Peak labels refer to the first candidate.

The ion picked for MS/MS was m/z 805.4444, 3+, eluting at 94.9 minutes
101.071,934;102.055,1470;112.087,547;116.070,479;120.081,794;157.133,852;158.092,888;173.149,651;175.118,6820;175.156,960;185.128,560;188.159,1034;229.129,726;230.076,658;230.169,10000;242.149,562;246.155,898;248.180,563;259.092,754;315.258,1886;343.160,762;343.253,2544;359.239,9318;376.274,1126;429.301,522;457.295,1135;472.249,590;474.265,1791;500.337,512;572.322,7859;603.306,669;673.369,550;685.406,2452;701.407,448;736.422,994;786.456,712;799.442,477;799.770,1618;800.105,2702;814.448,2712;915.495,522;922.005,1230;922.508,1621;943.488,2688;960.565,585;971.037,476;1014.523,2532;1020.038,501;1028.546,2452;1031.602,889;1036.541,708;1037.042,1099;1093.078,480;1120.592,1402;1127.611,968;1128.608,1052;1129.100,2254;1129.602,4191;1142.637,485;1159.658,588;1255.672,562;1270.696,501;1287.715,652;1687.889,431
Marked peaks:
175.118: y1
246.155: y2
359.239: y3
474.265: y4
603.306: y5
960.565: y6
1031.602: y7
1159.658: y8
1287.715: y9
736.422: y11^2
922.005: y14^2
1036.541: y16^2
343.253: b1
457.295: b2
572.322: b3
685.406: b4
814.448: b5
943.488: b6
1014.523: b7
1127.611: b8
1255.672: b9
971.037: b13^2
1028.546: b14^2
158.092: y1-17
229.129: y2-17
1142.637: y8-17
1270.696: y9-17
1020.038: b14-17^2
315.258: a1
429.301: a2
786.456: a5
915.495: a6
799.442: precursor-18^3
799.770: precursor-17^3
157.133: int(AL-28)
185.128: int(AL)
230.076: int(ND)
242.149: int(LQ)
259.092: int(EE)
343.160: int(NDL)
673.369: int(AK(+229.16)ED)
101.071: imm(Q)
102.055: imm(E)
112.087: imm(R-17)
230.169: tag ion
800.105: precursor-17^3+i
922.508: y14^2+i
1037.042: y16^2+i
1128.608: b8+i
Sequence: (+229.16)-LNDLEEALQQAK(+229.16)EDLAR, probability 0.99
Formula: C98[13C]8H178N26[15N]2O35 | Monoisotopic mass: 2413.3218 Da | Mass error: -4.3 ppm | Source protein: Keratin, type II cytoskeletal 2 epidermal (KRT2, P35908) | Protein's organism: Homo sapiens | Precursor neutral mass: 2413.311 Da | Order not shown by the fragments: none

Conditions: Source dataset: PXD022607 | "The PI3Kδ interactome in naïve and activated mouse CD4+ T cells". In terms of species, the sample is from Mus musculus. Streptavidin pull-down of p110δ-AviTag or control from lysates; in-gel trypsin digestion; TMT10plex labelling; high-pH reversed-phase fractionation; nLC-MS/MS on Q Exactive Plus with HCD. Sample details: material: CD4+ T cell blasts; extract: streptavidin affinity purification; mixed: p110δ-AviTag vs control pull-down, unstimulated vs TCR-stimulated. The proteins were cleaved with trypsin. MS2 spectra: HCD, acquired on Q Exactive Plus.